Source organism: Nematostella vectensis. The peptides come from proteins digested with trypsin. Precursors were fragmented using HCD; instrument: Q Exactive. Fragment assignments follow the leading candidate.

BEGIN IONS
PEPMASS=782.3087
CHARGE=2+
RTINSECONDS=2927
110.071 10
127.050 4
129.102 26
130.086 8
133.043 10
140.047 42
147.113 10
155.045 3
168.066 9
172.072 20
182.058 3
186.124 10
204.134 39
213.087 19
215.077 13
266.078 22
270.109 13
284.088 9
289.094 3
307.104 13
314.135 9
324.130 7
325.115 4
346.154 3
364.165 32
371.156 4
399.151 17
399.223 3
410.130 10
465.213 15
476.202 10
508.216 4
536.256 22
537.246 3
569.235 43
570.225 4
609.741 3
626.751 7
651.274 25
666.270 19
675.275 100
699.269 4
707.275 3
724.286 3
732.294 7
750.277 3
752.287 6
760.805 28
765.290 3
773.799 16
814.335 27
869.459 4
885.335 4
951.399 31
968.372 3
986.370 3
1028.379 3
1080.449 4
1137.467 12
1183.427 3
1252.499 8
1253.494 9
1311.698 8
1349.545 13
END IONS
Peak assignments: 147.11 y1 | 204.13 y2 | 364.17 y3 | 465.21 y4 | 536.26 y5 | 651.27 y6 | 814.34 y7 | 951.40 y8 | 476.20 y8^2 | 1080.45 y9 | 1137.47 y10 | 569.24 y10^2 | 1252.50 y11 | 626.75 y11^2 | 1349.55 y12 | 675.28 y12^2 | 732.29 y13^2 | 215.08 b2 | 750.28 b7 | 1028.38 b9 | 129.10 y1-H2O | 130.09 y1-NH3 | 186.12 y2-H2O | 346.15 y3-H2O | 666.27 y12-H2O^2 | 410.13 b4-NH3 | 1183.43 b11-NH3 | 773.80 prec-NH3^2 | 213.09 internal PD | 270.11 internal PDG | 324.13 internal GEH | 399.15 internal PDGE | 699.27 internal PDGEHY | 110.07 imm H | 133.04 imm C(cam) | 1253.49 y11 13C
Potential peptides:
#1 [+43.0058]-GNPDGEHYDATC[+57.0215]GK (prob. 80%)
Measured neutral mass: 1562.603 Da